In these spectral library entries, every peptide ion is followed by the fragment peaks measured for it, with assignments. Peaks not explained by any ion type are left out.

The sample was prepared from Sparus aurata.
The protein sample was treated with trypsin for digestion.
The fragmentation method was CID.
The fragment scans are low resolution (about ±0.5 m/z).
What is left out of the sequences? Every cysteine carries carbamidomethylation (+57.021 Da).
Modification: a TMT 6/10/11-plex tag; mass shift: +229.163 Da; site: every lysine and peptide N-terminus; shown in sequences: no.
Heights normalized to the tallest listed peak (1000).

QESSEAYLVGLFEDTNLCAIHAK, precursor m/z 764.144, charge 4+
m/z=292.7, I=85 (y3++)
m/z=349.3, I=60 (y4++)
m/z=376.4, I=96 (y1)
m/z=384.8, I=216 (y5++)
m/z=447.4, I=84 (y2)
m/z=464.8, I=196 (y6++)
m/z=521.3, I=62 (y7++)
m/z=578.5, I=154 (y8++)
m/z=618.8, I=502 (b9++)
m/z=629.1, I=151 (y9++)
m/z=647.4, I=710 (b10++)
m/z=686.6, I=440 (y10++)
m/z=703.9, I=1000 (b11++)
m/z=742.1, I=207 (y11-H2O++)
m/z=751.1, I=599 (y11++)
m/z=777.5, I=409 (b12++)
m/z=815.4, I=133 (y12-H2O++)
m/z=824.3, I=466 (y12++)
m/z=841.8, I=186 (b13++)
m/z=881.2, I=184 (y13++)
m/z=900.7, I=158 (y14-H2O++)
m/z=909.7, I=668 (y14++)
m/z=950.1, I=196 (b15++ or y15-H2O++)
m/z=959.3, I=102 (y15++)
m/z=1024.5, I=88 (b7)
m/z=1063.5, I=256 (b17++)
m/z=1143.9, I=132 (b18++)
m/z=1235.7, I=185 (b20++)
ID confidence: high, 99%